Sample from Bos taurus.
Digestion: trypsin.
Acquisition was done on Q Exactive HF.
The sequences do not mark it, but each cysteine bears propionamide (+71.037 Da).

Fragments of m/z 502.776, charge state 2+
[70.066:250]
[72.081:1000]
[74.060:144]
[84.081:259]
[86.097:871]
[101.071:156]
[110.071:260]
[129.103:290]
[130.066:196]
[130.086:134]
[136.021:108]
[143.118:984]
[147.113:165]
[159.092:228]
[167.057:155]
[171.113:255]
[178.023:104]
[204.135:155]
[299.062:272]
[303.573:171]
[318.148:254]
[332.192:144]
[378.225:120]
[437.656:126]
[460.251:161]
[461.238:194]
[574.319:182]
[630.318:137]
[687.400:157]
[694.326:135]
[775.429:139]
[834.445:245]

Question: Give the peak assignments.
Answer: 147.113 [y1 +K], 332.192 [y3 +GQ], 461.238 [y4 +E], 574.319 [y5 +L], 687.400 [y6 +L], 834.445 [y7 +M(ox)], 171.113 [b2 +AV], 318.148 [b3 +M(ox)], 129.103 [y1-H2O], 130.086 [y1-NH3], 143.118 [a2], 72.081 [imm(V)], 84.081 [imm(K-NH3)], 86.097 [imm(L/I)], 101.071 [imm(Q)]

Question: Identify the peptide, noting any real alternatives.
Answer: AVM(ox)LLEGQK
Assignment confidence: confident, 99%
Alternative assignments: nothing close

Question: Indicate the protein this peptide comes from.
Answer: Epimerase family protein SDR39U1 (SDR39U1, Q17QH8), residues 259 to 267.

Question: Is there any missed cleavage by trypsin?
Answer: Zero.

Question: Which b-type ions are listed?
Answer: b2 and b3.